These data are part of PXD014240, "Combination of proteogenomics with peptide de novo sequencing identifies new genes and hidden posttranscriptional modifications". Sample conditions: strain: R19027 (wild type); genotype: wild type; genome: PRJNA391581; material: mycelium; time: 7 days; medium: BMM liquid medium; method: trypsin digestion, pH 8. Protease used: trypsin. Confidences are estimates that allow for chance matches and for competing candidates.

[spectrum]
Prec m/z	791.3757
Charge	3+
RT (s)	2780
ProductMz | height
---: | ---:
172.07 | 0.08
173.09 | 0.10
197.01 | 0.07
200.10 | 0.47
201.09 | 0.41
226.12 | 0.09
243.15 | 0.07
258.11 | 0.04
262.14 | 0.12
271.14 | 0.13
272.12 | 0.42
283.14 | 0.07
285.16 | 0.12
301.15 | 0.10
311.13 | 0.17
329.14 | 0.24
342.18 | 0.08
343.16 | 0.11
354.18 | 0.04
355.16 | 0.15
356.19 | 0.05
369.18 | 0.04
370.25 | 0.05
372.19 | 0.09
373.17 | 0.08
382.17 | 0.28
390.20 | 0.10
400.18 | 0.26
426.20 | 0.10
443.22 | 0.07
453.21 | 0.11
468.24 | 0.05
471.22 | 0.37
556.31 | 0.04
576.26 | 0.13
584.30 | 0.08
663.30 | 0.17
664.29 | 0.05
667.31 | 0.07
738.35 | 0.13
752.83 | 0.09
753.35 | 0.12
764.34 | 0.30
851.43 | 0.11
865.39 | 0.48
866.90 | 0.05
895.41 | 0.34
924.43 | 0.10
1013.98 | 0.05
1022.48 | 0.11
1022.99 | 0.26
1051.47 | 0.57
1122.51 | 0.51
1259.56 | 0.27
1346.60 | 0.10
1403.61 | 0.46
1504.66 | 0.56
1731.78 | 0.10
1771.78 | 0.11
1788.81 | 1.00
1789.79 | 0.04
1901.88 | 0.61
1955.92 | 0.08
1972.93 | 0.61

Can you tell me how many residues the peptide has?
The peptide has 24 residues.

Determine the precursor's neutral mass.
2371.105 Da, obtained as 3 × (m/z − 1.00728).

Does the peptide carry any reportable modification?
No, nothing to report.

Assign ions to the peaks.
{"y2 +DK": 262.14, "y3 +Q": 390.20, "y5 +GE": 576.26, "y6 +S": 663.30, "y7 +T": 764.34, "y8 +T": 865.39, "y9 +W": 1051.47, "y10 +A": 1122.51, "y11 +H": 1259.56, "y12 +S": 1346.60, "y13 +G": 1403.61, "y14 +T": 1504.66, "y14++": 752.83, "y16 +NI": 1731.78, "y17 +G": 1788.81, "y18 +I": 1901.88, "y19 +A": 1972.93, "y20++ +A": 1022.48, "b3 +GAA": 200.10, "b4 +E": 329.14, "b5 +A": 400.18, "b6 +A": 471.22, "b7 +I": 584.30, "y3-H2O": 372.19, "y3-NH3": 373.17, "y17-NH3": 1771.78, "y19-NH3": 1955.92, "y20-NH3++": 1013.98, "b4-H2O": 311.13, "b5-H2O": 382.17, "b6-H2O": 453.21, "b9-NH3": 738.35, "b10-NH3": 851.43, "a4": 301.15, "a6": 443.22, "a7": 556.31, "int. GN": 172.07, "int. AE-CO": 173.09, "int. AE": 201.09, "int. EQ": 258.11, "int. AAE": 272.12, "int. IGN": 285.16, "int. AAEA": 343.16, "int. AIGN": 356.19}

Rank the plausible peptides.
GAAEAAIGNITGSHAWTTSGEQDK
Reliability: confident

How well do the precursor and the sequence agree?
Compared with the calculated m/z (791.3753), the error amounts to +0.5 ppm.

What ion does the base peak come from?
What appears at m/z 1788.81 is y17, namely the last 17 residues (GNITGSHAWTTSGEQDK), charge 1+.

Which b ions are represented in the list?
b3, b4, b5, b6 and b7.